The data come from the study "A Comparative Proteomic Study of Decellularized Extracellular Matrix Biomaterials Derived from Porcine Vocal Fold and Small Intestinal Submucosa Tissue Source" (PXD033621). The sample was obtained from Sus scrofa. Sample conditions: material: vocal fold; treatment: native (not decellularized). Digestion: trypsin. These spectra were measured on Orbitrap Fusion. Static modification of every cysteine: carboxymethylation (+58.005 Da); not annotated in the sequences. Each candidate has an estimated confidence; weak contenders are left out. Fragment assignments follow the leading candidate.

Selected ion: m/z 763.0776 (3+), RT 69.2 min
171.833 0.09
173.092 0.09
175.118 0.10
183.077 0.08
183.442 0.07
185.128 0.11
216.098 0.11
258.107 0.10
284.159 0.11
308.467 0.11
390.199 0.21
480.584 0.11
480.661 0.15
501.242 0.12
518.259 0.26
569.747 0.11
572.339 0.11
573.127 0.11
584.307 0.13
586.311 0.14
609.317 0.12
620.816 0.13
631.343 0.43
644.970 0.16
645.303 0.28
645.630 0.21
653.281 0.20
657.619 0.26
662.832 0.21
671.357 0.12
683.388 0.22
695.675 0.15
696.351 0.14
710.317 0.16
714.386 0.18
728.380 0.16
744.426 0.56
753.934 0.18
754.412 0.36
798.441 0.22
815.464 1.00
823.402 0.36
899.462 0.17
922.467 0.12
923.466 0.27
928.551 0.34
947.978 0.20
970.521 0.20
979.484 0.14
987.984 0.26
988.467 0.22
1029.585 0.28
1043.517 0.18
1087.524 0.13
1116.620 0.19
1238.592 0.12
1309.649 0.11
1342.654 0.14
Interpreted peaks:
y3: 390.199
y4: 518.259
y5: 631.343
y6: 744.426
y7: 815.464
y8: 928.551
y9: 1029.585
y10: 1116.620
b2: 173.092
b9: 970.521
b11++: 586.311
y7-NH3: 798.441
b12-H2O++: 620.816
b13-NH3: 1342.654
b14-NH3++: 728.380
Interpretation: TAIKEQLDASNSTIAILQNEK
Conf.: 0.99
Mods: none
Monoisotopic mass: 2286.2067 Da
Mass error: +1.9 ppm
Intensity explained: 38%
Bond coverage: 10 of 20
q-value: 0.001